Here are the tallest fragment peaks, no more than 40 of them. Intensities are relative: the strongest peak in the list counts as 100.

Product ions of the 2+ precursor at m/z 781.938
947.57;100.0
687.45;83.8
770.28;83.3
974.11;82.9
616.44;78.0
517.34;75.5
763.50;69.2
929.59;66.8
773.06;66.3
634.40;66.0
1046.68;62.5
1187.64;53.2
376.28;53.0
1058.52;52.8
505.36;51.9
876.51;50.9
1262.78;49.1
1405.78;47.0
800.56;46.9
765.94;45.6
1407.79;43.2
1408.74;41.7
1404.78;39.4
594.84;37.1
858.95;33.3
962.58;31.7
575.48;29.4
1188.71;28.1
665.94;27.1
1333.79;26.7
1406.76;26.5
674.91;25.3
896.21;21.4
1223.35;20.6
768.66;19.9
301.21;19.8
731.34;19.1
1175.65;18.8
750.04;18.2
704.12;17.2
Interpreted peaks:
376.28 y1+
505.36 y2+
634.40 y3+
763.50 y4+
876.51 y5+
947.57 y6+
1046.68 y7+
1175.65 y8+
1262.78 y9+
301.21 b1+
517.34 b3+
616.44 b4+
687.45 b5+
800.56 b6+
929.59 b7+
1058.52 b8+
1187.64 b9+
773.06 prec-H2O++
1188.71 b9+ isotope
Match: [TMT6plex]-ASEVAIEEEK[TMT6plex]
Estimated probability: 99%
Modifications: a TMT 6/10/11-plex tag on the N-terminus and a TMT 6/10/11-plex tag on K10
Chemical formula: C62[13C]8H117N13[15N]2O24
Monoisotopic mass: 1561.8605 Da
Explained intensity: 60%
Source protein: Deoxynucleotidyltransferase terminal-interacting protein 2 (DNTTIP2, Q5QJE6)
Location: 511-520
Taxon: Homo sapiens
Order taken from the database: none

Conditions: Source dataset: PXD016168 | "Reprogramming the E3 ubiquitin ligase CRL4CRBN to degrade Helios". Sample species: Homo sapiens. Sample conditions: run type: fraction series; strain: Jurkat; material: cells; health: T-cell acute lymphoblastic leukemia cell line; time: 4 hours; tmt channels: vehicle (DMSO) x3, ALV1 1 µM, ALV2 1 µM; fraction: 23. Peptides were generated by digestion with trypsin. Mass spectrometer: Orbitrap Fusion Lumos. Fragmentation method: CID. Fragment m/z values are accurate only to about 0.5.